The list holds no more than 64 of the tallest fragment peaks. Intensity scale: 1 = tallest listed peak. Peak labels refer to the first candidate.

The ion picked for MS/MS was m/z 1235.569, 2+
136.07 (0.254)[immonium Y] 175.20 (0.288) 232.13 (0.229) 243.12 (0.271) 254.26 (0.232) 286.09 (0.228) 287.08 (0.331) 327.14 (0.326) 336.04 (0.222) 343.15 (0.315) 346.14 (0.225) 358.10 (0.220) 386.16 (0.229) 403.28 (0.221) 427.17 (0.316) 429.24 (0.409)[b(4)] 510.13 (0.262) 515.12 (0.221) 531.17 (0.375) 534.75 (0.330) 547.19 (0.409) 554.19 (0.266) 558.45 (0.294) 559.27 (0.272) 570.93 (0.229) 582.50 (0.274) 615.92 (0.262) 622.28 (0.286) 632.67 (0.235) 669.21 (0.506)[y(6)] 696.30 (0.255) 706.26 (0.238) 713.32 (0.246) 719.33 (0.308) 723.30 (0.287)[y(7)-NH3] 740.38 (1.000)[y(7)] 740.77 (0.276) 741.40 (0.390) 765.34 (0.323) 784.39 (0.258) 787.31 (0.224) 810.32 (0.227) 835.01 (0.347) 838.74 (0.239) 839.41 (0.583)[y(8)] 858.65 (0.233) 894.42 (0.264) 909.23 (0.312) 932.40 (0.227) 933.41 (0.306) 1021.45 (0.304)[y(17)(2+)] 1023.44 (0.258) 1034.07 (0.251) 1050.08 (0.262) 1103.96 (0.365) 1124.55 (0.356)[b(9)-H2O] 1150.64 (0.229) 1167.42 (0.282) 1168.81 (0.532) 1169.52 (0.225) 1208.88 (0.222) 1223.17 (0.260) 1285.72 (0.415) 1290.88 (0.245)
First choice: VSLEEYEEYDQVFVASNSYAK (high)
Modified residues: none
Monoisotopic mass: 2469.1224 Da
Backbone bonds with an ion: 4 of 20
Protein's organism: Trichodesmium erythraeum
Neutral mass: 2469.123 Da
Order not fixed by the main ion series: V1-E4, E5-F13, S16-K21

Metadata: Sample organism: Trichodesmium erythraeum IMS101. Conditions of this sample: strain: IMS101. Proteins were cut into peptides with trypsin. Instrument of acquisition: Orbitrap Fusion. The fragment scans are low resolution (about ±0.5 m/z).